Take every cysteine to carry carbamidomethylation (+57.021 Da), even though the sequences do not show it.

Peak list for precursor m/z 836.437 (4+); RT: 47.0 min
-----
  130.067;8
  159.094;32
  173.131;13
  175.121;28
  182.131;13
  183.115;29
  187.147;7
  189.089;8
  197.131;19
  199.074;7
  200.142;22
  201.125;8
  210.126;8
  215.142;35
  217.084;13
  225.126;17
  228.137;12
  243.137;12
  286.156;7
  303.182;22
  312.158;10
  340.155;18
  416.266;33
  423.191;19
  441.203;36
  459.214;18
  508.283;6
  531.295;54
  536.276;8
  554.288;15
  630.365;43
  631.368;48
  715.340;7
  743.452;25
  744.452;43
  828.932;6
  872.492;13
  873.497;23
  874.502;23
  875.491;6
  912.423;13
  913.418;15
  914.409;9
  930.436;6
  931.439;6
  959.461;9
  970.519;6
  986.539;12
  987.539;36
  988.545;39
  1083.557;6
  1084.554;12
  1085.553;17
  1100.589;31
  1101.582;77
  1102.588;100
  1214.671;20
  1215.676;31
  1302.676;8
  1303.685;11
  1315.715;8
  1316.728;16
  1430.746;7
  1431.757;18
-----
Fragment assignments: {"y1": 175.121, "y2": 303.182, "y3": 416.266, "y4": 531.295, "y5": 630.365, "y6": 743.452, "y7": 872.492, "y8": 986.539, "y9": 1100.589, "b2": 286.156, "b14": 1430.746, "y9-NH3": 1083.557, "int. ELDT": 459.214}
Best match: (+43.01)-KNIIGSSPVADFSAIKELDTLNNEIVDLQR (90%)
PTMs: carbamylation on the N-terminus; Elemental formula: C145H240N40O50; Theoretical neutral mass: 3341.7467 Da; Share of listed intensity explained: 23%; Source protein: Epidermal growth factor receptor substrate 15 (EPS15, P42566); Protein positions: 318-347; Species: Homo sapiens; Order taken from the database: K1-N2, I3-A14, I15-L21

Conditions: The sample derives from Homo sapiens. Dissociation method: HCD.